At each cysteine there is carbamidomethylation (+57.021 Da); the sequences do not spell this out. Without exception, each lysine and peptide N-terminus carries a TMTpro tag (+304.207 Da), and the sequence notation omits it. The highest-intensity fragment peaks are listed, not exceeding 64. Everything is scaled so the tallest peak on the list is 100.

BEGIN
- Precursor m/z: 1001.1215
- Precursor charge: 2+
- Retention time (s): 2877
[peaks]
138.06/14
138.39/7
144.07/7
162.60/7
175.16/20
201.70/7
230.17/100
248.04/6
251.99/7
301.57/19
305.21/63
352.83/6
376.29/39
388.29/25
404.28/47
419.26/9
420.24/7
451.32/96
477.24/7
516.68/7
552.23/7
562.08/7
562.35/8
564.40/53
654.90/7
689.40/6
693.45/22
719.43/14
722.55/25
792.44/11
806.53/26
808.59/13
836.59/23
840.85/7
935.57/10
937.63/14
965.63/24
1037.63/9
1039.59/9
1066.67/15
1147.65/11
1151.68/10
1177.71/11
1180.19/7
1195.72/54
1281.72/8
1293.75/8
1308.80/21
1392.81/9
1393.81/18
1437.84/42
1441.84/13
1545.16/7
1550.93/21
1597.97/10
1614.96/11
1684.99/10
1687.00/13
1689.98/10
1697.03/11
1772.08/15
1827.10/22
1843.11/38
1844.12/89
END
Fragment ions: intact tag 305.21 | a1+ 376.29 | b1+ 404.28 | y1+ 451.32 | internal KE 562.35 | y2+ 564.40 | b6++ 654.90 | y3+ 693.45 | b7++ 719.43 | internal KETE 792.44 | y4+ 806.53 | a2+ 808.59 | b2+ 836.59 | y5+ 935.57 | a3+ 937.63 | b3+ 965.63 | b4+ 1066.67 | y7-H2O+ 1147.65 | b5-H2O+ 1177.71 | b5+ 1195.72 | b6+ 1308.80 | b7+ 1437.84 | b8+ 1550.93 | y8+ 1597.97
Match: VKETELELK (confidence 0.99)
Modified residues: only the fixed ones
Elemental formula: C72[13C]21H160N14[15N]6O26
Explained intensity: 51%
Bond coverage: 8 of 8
From protein: Septin-8 (Septin8, B0BNF1)
Organism: Rattus norvegicus
Measured neutral mass: 2000.228 Da
Order not fixed by the main ion series: none

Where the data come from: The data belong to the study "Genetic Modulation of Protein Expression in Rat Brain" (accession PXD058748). Sampled organism(s): Rattus norvegicus. Sample details: material: whole brain. Peptides were produced with trypsin as the protease. The spectra come from Orbitrap Fusion, and fragmentation was by HCD.